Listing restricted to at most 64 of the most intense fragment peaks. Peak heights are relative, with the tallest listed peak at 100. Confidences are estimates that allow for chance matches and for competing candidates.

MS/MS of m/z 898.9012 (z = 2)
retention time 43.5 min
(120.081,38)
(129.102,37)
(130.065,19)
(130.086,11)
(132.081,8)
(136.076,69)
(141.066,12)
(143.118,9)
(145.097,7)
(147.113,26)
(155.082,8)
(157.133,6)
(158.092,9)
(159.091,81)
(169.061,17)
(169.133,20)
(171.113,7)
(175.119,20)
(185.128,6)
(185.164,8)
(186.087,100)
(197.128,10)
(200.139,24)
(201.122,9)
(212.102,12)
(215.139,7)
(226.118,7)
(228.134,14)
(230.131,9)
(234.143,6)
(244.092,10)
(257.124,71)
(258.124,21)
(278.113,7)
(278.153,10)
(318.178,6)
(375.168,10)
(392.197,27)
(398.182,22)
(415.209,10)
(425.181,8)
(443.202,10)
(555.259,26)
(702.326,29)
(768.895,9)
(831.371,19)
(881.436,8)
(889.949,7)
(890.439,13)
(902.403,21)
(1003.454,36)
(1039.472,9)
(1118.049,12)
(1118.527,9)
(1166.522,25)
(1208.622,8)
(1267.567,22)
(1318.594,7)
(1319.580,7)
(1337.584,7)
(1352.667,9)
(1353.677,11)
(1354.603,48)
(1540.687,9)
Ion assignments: 147.113 y1 +K, 278.153 y2 +M, 392.197 y3 +N, 555.259 y4 +Y, 702.326 y5 +F, 831.371 y6 +E, 902.403 y7 +A, 1003.454 y8 +T, 1166.522 y9 +Y, 1267.567 y10 +T, 1354.603 y11 +S, 1540.687 y12 +W, 186.087 b2 +AN, 257.124 b3 +A, 443.202 b4 +W, 129.102 y1-H2O, 130.086 y1-NH3, 375.168 y3-NH3, 1337.584 y11-NH3, 169.061 b2-NH3, 158.092 a2, 415.209 a4, 258.124 int AW, 278.113 int YN, 425.181 int FYN, 120.081 imm F, 136.076 imm Y, 159.091 imm W
Leading candidate: ANAWSTYTAEFYNMK, very high
Modified residues: none
Elemental formula: C82H113N19O25S
Monoisotopic mass: 1795.7876 Da
Precursor mass error: +0.2 ppm
Share of listed intensity explained: 68%
Backbone bonds with an ion: 13 of 14
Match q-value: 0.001
Measured neutral mass: 1795.788 Da

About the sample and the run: The sample was digested using trypsin. The fragmentation method was HCD, and the measurements were made on Q Exactive HF.